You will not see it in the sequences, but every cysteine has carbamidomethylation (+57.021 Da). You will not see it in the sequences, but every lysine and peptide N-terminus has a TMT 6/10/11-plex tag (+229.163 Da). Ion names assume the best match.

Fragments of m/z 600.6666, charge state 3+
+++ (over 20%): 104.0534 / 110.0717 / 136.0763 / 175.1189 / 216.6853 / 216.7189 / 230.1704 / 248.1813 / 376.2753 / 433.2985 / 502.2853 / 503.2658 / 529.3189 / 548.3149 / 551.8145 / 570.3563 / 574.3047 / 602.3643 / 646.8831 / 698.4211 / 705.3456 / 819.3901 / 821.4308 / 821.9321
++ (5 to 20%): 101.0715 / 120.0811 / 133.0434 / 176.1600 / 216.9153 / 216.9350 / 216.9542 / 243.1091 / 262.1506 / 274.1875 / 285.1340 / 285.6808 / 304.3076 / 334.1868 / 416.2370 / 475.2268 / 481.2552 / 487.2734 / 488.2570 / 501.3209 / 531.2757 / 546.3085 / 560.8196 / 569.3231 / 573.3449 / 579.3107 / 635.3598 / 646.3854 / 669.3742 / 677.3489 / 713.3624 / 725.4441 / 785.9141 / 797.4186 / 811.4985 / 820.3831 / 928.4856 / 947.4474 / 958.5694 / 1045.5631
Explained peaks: y(1) +K = 376.2753, y(4) +EYE = 797.4186, y(6)(2+) +KD = 635.3598, b(2) +WD = 531.2757, b(4)(2+) +KD = 502.2853, Y immonium = 136.0763, cleaved tag = 230.1704
Likeliest peptide: WDKDEYEK (90%)
Modified residues: only the fixed ones
Calculated mass: 1798.9710 Da
Mass error: +3.9 ppm
Measured neutral mass: 1798.978 Da
Order taken from the database: W1-D2, K3-D4, E5-E7

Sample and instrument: Organism: Rattus norvegicus. Sample details: material: adenohypophysis; multiplexed conditions: negative control and GnRH (gonadorelin) treated. Peptides were generated by digestion with trypsin. The peptide ions were fragmented by HCD; the mass spectrometer was Q Exactive HF.